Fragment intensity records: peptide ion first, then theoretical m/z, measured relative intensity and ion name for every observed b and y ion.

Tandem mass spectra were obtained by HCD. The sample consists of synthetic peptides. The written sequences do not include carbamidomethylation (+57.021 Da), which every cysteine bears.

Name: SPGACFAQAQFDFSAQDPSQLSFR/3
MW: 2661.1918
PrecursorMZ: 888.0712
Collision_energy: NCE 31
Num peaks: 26
175.1190 31 y1
185.0921 7 b2
242.1135 3 b3
313.1506 16 b4
322.1874 8 y2
409.2194 28 y3
417.7271 16 y7(2+)
473.1813 17 b5
522.3035 15 y4
574.7884 1 y10(2+)
620.2497 8 b6
650.3621 3 y5
691.2868 19 b7
737.3940 20 y6
819.3454 23 b8
834.4468 100 y7
890.3825 9 b9
949.4738 30 y8
1018.4411 16 b10
1077.5323 31 y9
1148.5695 12 y10
1165.5095 2 b11
1235.6014 7 y11
1280.5365 13 b12
1382.6699 8 y12
1497.6969 3 y13

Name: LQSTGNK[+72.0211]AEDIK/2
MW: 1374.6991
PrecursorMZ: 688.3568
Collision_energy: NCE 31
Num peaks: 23
147.1128 31 y1
242.1499 85 b2
260.1969 27 y2
329.1819 15 b3
375.2238 12 y3
445.2349 4 y7(2+)
473.7456 2 y8(2+)
487.2511 1 b5
504.2664 17 y4
524.2695 4 y9(2+)
567.7855 1 y10(2+)
575.3035 22 y5
601.2940 2 b6
615.3041 1 b11(2+)
775.4196 11 y6
872.4472 1 b8
889.4625 5 y7
946.4840 25 y8
1001.4898 1 b9
1047.5317 18 y9
1134.5637 100 y10
1229.6008 1 b11
1262.6223 1 y11

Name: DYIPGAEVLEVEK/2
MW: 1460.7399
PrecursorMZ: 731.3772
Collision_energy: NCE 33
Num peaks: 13
147.1128 16 y1
276.1554 7 y2
279.0975 75 b2
375.2238 8 y3
392.1816 4 b3
504.2664 9 y4
535.7900 57 y10(2+)
617.3505 17 y5
716.4189 12 y6
845.4615 10 y7
916.4986 14 y8
973.5201 31 y9
1070.5729 100 y10

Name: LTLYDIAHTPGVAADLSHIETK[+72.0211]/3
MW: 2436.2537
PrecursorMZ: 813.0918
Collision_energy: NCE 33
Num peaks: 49
110.0706 23 y1(2+)
215.1390 63 b2
328.2231 6 b3
350.1872 5 y5(2+)
393.7032 6 y6(2+)
449.2242 26 y3
450.2453 6 y7(2+)
491.2864 2 b4
507.7588 9 y8(2+)
543.2773 12 y9(2+)
562.3083 26 y4
563.3006 7 b10(2+)
578.7958 13 y10(2+)
591.8113 4 b11(2+)
606.3134 11 b5
628.3301 3 y11(2+)
641.3455 2 b12(2+)
656.8408 1 y12(2+)
699.3672 29 y5
705.3672 21 y13(2+)
719.3974 2 b6
755.8910 10 y14(2+)
769.8961 2 b15(2+)
786.3992 49 y6
790.4345 3 b7
824.4205 14 y15(2+)
859.9390 9 y16(2+)
899.4833 35 y7
916.4811 10 y17(2+)
927.4935 9 b8
938.4836 3 b18(2+)
973.9945 14 y18(2+)
1014.5102 37 y8
1028.5411 19 b9
1055.5262 27 y19(2+)
1085.5474 40 y9
1112.0682 21 y20(2+)
1156.5845 39 y10
1162.5920 20 y21(2+)
1182.6154 15 b11
1255.6528 4 y11
1281.6837 8 b12
1312.6743 12 y12
1352.7208 3 b13
1409.7271 100 y13
1510.7748 22 y14
1538.7849 5 b15
1647.8336 4 y15
1718.8708 3 y16

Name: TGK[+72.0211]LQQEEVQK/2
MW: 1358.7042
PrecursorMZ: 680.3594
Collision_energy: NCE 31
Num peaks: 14
147.1128 29 y1
159.0764 11 b2
275.1714 3 y2
359.1925 100 b3
374.2398 15 y3
472.2766 8 b4
501.2667 3 y8(2+)
503.2824 9 y4
543.2773 1 b9(2+)
600.3351 6 b5
760.3835 13 y6
888.4421 16 y7
986.4789 6 b8
1001.5262 15 y8

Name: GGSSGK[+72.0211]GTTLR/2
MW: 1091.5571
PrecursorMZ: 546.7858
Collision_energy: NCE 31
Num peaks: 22
115.0502 2 b2
175.1190 7 y1
202.0822 2 b3
288.2030 1 y2
289.1143 1 b4
346.1357 1 b5
374.2216 2 y6(2+)
389.2507 2 y3
402.7323 1 y7(2+)
403.1880 1 b9(2+)
446.2484 2 y8(2+)
490.2984 4 y4
518.2751 1 y10(2+)
547.3198 100 y5
603.2733 1 b7
704.3210 1 b8
747.4359 3 y6
804.4574 7 y7
805.3687 1 b9
891.4894 2 y8
918.4527 1 b10
978.5214 1 y9

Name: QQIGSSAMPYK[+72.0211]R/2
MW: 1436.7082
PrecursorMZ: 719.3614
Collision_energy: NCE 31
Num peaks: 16
175.1190 100 y1
257.1244 29 b2
370.2085 5 b3
375.2350 17 y2
427.2299 3 b4
538.2984 1 y3
591.3028 3 y10(2+)
635.3511 71 y4
672.3311 3 b7
766.3916 18 y5
837.4287 24 y6
924.4608 23 y7
1011.4928 15 y8
1068.5143 64 y9
1181.5983 30 y10
1309.6569 1 y11